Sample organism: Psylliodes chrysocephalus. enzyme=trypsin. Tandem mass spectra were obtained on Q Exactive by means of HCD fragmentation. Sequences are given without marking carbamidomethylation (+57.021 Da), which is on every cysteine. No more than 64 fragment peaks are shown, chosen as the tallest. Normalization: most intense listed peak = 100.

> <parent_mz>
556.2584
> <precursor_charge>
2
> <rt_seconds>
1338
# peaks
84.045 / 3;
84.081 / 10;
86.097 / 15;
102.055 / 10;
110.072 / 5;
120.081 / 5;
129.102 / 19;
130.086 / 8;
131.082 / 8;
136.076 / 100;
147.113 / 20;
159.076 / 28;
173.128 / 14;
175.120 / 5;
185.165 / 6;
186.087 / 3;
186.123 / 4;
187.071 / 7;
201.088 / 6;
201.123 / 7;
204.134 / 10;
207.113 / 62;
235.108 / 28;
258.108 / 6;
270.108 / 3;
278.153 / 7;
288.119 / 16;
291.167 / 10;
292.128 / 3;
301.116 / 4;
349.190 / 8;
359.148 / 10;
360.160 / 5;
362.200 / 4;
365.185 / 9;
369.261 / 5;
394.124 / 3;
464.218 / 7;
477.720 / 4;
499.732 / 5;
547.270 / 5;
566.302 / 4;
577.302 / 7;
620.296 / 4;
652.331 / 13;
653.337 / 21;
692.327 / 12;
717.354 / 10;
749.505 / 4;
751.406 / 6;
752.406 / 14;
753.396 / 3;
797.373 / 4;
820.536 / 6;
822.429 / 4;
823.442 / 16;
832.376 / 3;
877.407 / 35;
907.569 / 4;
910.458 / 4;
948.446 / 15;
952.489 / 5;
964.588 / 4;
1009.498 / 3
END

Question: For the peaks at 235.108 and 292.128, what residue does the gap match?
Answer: Measured gap 57.020 versus residue mass 57.021: a match to glycine (G).

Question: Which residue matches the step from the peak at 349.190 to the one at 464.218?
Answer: With a residue mass of 115.027, aspartate (D) matches the gap of 115.028.

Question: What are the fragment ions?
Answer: {"y1+": 147.11, "y2+": 278.15, "y3+": 349.19, "y4+": 464.22, "y5+": 577.30, "y6+": 692.33, "y8+": 877.41, "y9+": 948.45, "b2+": 235.11, "b3+": 292.13, "y1-H2O+": 129.10, "y1-NH3+": 130.09, "a2+": 207.11, "int. DA-CO": 159.08, "int. GQ": 186.09, "int. DA": 187.07, "int. GQD": 301.12, "imm. Q-NH3": 84.05, "imm. K-NH3": 84.08, "imm. L/I": 86.10, "imm. Y": 136.08}

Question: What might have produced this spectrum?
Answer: YAGQDIDAMK
Conf.: confident, 99%
Runners-up: none found
Likely interfering peptide: IVRPLGIASGK [z=2] - y2+ 204.13, y3+ 291.17, b3+ 369.26, b7+ 749.51, b8+ 820.54, b9+ 907.57, b10+ 964.59